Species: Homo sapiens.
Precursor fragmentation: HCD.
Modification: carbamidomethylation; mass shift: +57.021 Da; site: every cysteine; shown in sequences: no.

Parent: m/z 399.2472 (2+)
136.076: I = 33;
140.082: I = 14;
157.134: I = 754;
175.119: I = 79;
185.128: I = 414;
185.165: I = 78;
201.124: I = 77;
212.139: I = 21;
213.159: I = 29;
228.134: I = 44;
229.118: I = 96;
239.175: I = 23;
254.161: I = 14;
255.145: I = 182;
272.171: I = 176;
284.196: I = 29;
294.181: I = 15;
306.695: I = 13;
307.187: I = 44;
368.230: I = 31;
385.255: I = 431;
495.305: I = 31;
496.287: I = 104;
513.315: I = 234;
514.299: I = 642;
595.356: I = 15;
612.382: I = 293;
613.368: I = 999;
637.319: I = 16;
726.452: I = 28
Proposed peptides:
- ALVQ(deam)LPR 99%
Modified residues: deamidation on Q4; Molecular formula: C36H64N10O10; Monoisotopic mass: 796.4807 Da; Explained intensity: 85%; Bond coverage: 6 of 6; Residues whose order the peaks leave open: none
Fragment assignments:
  175.119 y1
  272.171 y2
  385.255 y3
  514.299 y4
  613.368 y5
  307.187 y5++
  726.452 y6
  185.128 b2
  284.196 b3
  254.161 y2-H2O
  255.145 y2-NH3
  368.230 y3-NH3
  496.287 y4-H2O
  157.134 a2
  185.165 internal LV-CO
  201.124 internal VQ(deam)-CO
  213.159 internal LV
  229.118 internal VQ(deam)